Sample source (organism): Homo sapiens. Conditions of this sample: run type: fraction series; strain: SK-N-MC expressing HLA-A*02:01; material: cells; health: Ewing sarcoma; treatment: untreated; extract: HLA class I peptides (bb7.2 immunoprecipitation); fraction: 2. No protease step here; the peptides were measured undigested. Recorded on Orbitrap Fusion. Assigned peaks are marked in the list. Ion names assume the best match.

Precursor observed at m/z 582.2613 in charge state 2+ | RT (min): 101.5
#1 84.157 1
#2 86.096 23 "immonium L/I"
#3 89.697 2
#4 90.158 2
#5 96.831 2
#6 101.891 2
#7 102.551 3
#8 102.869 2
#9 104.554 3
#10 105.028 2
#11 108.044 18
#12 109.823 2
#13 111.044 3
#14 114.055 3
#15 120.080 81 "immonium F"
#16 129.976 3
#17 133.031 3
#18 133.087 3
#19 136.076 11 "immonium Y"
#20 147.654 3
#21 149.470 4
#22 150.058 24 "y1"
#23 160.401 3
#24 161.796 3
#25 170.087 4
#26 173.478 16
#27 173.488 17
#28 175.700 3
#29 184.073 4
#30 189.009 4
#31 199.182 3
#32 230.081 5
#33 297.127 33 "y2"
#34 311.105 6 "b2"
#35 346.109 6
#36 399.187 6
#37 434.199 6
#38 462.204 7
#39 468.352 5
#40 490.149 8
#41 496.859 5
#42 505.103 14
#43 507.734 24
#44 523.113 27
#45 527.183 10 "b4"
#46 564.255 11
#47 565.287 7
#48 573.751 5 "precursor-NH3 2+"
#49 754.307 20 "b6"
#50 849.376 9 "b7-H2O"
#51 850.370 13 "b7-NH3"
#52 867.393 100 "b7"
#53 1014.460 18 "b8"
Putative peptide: YM(ox)DTLNIFM (0.99)
Modified residues: oxidation on M2
Elemental formula: C52H78N10O16S2
Theoretical neutral mass: 1162.5039 Da
Share of listed intensity explained: 59%
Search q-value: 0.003
Protein match: Growth hormone-inducible transmembrane protein (GHITM, Q9H3K2)
Position in protein: 323-331
Organism: Homo sapiens
Neutral mass: 1162.508 Da
Order not fixed by the main ion series: Y1-M2, D3-T4, L5-N6